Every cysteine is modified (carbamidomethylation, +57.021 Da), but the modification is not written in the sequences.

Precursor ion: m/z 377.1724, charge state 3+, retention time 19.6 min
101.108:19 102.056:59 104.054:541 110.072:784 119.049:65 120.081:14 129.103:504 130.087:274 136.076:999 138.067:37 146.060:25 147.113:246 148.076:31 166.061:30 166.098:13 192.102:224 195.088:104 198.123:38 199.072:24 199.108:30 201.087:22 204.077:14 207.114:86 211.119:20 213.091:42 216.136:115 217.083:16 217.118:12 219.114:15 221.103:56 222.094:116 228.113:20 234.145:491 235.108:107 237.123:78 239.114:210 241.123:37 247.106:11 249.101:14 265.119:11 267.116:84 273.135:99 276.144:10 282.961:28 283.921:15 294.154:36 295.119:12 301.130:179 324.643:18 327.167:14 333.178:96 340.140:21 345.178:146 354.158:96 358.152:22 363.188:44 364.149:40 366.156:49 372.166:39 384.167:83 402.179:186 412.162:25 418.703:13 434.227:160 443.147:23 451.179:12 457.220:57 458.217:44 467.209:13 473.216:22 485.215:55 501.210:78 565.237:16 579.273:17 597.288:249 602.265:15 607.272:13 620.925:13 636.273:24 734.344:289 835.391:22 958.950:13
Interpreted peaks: y1 +K 147.113; y2 +S 234.145; y3 +E 363.188; y4 +A 434.227; y5 +Y 597.288; y6 +H 734.344; y7 +T 835.391; b4^2+ 267.116; b6^2+ +YA 384.167; y1-H2O 129.103; y1-NH3 130.087; y2-H2O 216.136; y2-NH3 217.118; y3-H2O 345.178; y5-H2O 579.273; internal ES-H2O 199.072; internal AE 201.087; internal YA-CO 207.114; internal TH-CO 211.119; internal ES 217.083; internal TH-H2O 221.103; internal YA 235.108; internal YT-CO 237.123; internal TH 239.114; internal YT-H2O 247.106; internal YT 265.119; internal HY-CO 273.135; internal HY 301.130; internal YAE 364.149; internal HYA 372.166; internal YTH 402.179; internal THYA 473.216; internal HYAE 501.210; imm(K) 101.108; imm(E) 102.056; imm(M) 104.054; imm(H) 110.072; imm(Y) 136.076
Rank 1: MYTHYAESK
Estimated probability: 0.99
PTMs: none
Elemental formula: C50H72N12O16S
Precursor mass error: +3.9 ppm
Backbone bonds with an ion: 7 of 8
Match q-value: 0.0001
Source protein: Peptide chain release factor 1 (prfA, A0A0B7H235)
Precursor neutral mass: 1128.495 Da
Residues the ladder does not order: M1-Y2

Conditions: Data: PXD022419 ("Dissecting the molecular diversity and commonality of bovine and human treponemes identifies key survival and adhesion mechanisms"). Recorded for this sample: material: cell pellet. The sample was digested using trypsin. Measured on Q Exactive.